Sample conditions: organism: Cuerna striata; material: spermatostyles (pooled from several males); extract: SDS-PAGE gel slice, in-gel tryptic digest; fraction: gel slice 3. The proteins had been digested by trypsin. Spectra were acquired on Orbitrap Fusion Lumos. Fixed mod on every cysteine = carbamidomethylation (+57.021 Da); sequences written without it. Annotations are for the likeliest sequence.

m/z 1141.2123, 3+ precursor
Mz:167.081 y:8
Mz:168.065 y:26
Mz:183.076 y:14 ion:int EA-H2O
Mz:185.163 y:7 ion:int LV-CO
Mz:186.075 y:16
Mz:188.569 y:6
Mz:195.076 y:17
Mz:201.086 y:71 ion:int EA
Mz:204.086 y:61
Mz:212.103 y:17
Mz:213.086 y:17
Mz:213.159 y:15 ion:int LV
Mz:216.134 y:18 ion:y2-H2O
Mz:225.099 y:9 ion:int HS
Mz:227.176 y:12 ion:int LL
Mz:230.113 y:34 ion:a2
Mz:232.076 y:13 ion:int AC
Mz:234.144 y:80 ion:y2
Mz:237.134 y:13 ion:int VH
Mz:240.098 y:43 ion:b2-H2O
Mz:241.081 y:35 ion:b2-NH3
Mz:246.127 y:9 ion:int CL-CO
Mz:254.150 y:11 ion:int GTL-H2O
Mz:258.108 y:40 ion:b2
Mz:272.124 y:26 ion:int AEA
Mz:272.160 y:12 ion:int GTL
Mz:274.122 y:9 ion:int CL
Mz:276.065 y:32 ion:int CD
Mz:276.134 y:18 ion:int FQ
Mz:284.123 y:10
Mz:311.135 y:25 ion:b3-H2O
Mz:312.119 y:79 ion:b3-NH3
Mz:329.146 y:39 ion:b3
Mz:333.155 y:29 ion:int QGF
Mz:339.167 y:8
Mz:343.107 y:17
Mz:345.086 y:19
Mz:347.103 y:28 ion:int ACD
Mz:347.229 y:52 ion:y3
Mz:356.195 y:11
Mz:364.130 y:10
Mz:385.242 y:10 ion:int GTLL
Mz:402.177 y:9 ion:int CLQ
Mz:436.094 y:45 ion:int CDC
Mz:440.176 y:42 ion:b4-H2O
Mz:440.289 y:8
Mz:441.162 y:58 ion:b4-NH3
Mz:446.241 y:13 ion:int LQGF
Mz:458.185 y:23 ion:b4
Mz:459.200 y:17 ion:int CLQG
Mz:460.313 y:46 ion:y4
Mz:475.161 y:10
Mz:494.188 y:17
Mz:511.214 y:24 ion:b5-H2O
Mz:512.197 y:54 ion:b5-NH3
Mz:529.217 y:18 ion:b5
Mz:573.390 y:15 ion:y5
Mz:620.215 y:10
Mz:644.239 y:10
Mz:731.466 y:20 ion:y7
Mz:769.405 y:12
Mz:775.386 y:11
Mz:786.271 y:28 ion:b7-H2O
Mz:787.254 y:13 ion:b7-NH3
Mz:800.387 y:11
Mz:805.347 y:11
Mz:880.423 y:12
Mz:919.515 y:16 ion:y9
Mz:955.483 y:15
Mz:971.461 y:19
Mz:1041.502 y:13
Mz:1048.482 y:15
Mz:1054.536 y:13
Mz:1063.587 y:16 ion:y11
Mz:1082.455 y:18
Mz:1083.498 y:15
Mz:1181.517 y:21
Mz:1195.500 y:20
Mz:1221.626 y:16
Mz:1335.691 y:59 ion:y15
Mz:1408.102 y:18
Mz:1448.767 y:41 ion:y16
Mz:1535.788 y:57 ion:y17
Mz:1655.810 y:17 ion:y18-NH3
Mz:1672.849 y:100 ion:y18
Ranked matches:
1. QEAEACDCLQGFQLVHSLGGGTGSGMGTLLISK [good]
Mods: only the fixed ones | Molecular formula: C143H233N41O50S3 | Calculated monoisotopic mass: 3420.6112 Da | Precursor mass error: +1.1 ppm | Backbone bonds with an ion: 15 of 32 | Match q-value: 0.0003 | Observed mass: 3420.615 Da